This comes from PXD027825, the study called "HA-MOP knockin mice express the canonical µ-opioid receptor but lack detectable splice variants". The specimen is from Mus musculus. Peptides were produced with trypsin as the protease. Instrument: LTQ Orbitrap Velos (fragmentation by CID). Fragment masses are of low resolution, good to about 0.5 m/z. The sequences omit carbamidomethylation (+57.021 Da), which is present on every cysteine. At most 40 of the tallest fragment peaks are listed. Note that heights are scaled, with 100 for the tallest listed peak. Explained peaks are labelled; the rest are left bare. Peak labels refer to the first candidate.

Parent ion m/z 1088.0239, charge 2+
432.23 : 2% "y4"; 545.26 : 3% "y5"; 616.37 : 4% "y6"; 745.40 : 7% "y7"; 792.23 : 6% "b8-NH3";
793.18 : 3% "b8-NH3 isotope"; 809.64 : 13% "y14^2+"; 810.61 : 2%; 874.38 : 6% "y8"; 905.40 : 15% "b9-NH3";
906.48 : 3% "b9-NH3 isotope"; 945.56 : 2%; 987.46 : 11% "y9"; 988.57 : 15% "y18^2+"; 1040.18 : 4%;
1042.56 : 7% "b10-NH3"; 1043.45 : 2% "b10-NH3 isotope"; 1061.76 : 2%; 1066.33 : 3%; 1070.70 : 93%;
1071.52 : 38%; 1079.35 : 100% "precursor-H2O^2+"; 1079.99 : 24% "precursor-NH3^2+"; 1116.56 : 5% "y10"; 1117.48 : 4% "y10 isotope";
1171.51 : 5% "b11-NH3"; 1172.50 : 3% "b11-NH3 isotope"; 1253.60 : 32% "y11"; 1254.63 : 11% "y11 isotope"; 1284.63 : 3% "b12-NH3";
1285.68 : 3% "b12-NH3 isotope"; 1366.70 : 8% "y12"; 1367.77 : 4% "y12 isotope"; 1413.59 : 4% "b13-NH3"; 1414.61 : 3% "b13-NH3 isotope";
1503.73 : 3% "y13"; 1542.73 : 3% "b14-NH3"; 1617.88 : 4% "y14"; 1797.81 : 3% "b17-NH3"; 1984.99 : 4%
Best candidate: QASAAENHIHELEEALAGER (99%)
PTMs: none | Chemical formula: C90H143N29O34 | Monoisotopic mass: 2174.0352 Da | Mass error: -0.9 ppm | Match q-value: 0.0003 | Order taken from the database: Q1-A2, S3-E6, A17-R20